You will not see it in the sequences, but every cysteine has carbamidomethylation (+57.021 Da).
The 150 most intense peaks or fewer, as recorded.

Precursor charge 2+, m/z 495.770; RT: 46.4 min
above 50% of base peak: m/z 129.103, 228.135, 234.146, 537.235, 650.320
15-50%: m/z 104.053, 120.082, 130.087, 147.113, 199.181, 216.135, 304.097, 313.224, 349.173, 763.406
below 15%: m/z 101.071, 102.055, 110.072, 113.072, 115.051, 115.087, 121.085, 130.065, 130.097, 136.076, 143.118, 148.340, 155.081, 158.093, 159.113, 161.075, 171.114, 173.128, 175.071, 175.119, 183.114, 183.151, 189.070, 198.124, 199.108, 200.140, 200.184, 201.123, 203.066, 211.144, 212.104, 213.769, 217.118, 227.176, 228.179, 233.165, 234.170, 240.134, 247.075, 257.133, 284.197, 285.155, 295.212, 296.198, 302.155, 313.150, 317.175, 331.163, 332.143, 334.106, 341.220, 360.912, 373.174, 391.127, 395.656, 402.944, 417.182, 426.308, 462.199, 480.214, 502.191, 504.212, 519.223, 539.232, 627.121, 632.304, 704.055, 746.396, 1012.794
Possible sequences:
1) GGLILGMDSK	99%
Modified residues: none
Share of listed intensity explained: 84%
Bonds covered: 8 of 9
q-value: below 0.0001
Observed mass: 989.525 Da
Identified fragments: [(104.05, "M immonium"), (115.05, "b2"), (129.10, "y1-H2O"), (130.09, "y1-NH3"), (143.12, "internal GL-CO"), (147.11, "y1"), (161.08, "internal GM-CO"), (171.11, "internal GL"), (175.07, "internal DS-CO"), (189.07, "internal GM"), (199.18, "internal LI-CO"), (200.14, "a3"), (200.18, "internal LI-CO 13C"), (203.07, "internal DS"), (216.14, "y2-H2O"), (217.12, "y2-NH3"), (227.18, "internal LI"), (228.14, "b3"), (228.18, "internal LI 13C"), (234.15, "y2"), (247.08, "internal MD"), (284.20, "internal GLI"), (302.16, "internal LGM"), (304.10, "internal GMD"), (313.22, "a4"), (331.16, "y3-H2O"), (332.14, "y3-NH3"), (334.11, "internal MDS"), (341.22, "b4"), (349.17, "y3"), (391.13, "internal GMDS"), (417.18, "internal LGMD"), (462.20, "y4-H2O"), (480.21, "y4"), (519.22, "y5-H2O"), (537.24, "y5"), (632.30, "y6-H2O"), (650.32, "y6"), (763.41, "y7")]

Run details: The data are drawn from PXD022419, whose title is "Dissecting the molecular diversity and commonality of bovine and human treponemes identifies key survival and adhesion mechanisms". The sample: material: cell pellet. The enzyme used for digestion was trypsin. The instrument was Q Exactive.